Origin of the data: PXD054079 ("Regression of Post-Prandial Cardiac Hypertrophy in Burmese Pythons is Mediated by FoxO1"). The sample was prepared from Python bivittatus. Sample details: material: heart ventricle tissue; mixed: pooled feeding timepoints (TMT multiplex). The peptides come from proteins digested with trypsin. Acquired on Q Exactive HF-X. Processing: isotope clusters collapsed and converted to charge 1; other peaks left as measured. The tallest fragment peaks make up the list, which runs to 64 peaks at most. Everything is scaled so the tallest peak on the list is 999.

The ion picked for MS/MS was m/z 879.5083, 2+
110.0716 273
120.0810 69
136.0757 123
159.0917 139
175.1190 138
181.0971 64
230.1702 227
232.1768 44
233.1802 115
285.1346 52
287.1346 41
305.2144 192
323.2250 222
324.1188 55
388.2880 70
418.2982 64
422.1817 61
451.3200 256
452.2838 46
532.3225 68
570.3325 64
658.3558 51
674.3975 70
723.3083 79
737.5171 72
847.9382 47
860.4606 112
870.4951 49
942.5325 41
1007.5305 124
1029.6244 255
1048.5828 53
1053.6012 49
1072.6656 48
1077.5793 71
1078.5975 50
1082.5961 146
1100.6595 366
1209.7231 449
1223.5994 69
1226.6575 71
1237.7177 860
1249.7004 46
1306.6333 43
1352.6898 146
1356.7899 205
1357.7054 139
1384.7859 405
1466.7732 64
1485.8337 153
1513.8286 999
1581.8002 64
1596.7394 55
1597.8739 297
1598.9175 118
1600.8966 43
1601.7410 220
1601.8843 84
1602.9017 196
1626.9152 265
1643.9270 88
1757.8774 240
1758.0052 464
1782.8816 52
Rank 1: (+304.21)-K(+304.21)YEAHFELL - very strong, 99%
Error: +0.7 ppm; Intensity explained: 55%; Backbone bonds with an ion: 7 of 8; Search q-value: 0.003; Protein: Myosin heavy chain, cardiac muscle isoform isoform X3 (LOC103050634, A0A9F2QWV4); Position in protein: 662-670; Protein's organism: Python bivittatus; Order taken from the database: Y2-E3
Assignments:
- y5, 658.3558
- b1, 737.5171
- b3, 1029.6244
- b4, 1100.6595
- b5, 1237.7177
- b6, 1384.7859
- b7, 1513.8286
- b8, 1626.9152
- a4, 1072.6656
- a5, 1209.7231
- a6, 1356.7899
- a7, 1485.8337
- a8, 1598.9175
- prec-H2O++, 870.4951
- prec, 1758.0052
- Imm-H, 110.0716
- Imm-F, 120.0810
- Imm-Y, 136.0757
- intact tag, 305.2144